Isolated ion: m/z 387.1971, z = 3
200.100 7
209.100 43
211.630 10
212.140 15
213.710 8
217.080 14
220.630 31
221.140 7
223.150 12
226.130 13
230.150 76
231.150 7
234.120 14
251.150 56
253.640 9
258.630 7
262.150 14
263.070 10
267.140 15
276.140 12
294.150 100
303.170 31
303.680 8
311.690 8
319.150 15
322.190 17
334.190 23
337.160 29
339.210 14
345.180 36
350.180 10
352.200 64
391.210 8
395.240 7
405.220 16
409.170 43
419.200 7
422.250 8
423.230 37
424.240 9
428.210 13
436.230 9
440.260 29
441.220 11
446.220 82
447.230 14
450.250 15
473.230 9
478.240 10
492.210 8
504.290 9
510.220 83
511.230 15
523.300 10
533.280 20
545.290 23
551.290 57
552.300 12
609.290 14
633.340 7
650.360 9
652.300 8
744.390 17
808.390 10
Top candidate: TLHAQVTDM[Oxidation]K 99%
Backbone bonds with an ion: 7 of 9; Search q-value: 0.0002; Species: Rattus norvegicus; Order taken from the database: T1-L2, M9-K10
Peak annotations: y2-CH4SO at 230.15 | b5-H2O(2+) at 267.14 | y2 at 294.15 | b3-H2O at 334.19 | internal HAQ at 337.16 | b3 at 352.20 | a4 at 395.24 | b4-H2O at 405.22 | y3 at 409.17 | b4 at 423.23 | internal HAQV at 436.23 | y4-CH4SO at 446.22 | y8(2+) at 473.23 | y4-H2O at 492.21 | y4 at 510.22 | a5 at 523.30 | b5-H2O at 533.28 | y5-CH4SO at 545.29 | b5 at 551.29 | y5 at 609.29 | b6-NH3 at 633.34 | b6 at 650.36 | y7-CH4SO at 744.39 | y7 at 808.39

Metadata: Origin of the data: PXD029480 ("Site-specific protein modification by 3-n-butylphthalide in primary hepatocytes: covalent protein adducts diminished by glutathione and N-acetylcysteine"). The sample was taken from Rattus norvegicus. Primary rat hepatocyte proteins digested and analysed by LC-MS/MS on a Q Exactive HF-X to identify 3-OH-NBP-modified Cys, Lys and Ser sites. The peptides result from digestion with trypsin. Instrument of acquisition: Q Exactive HF-X.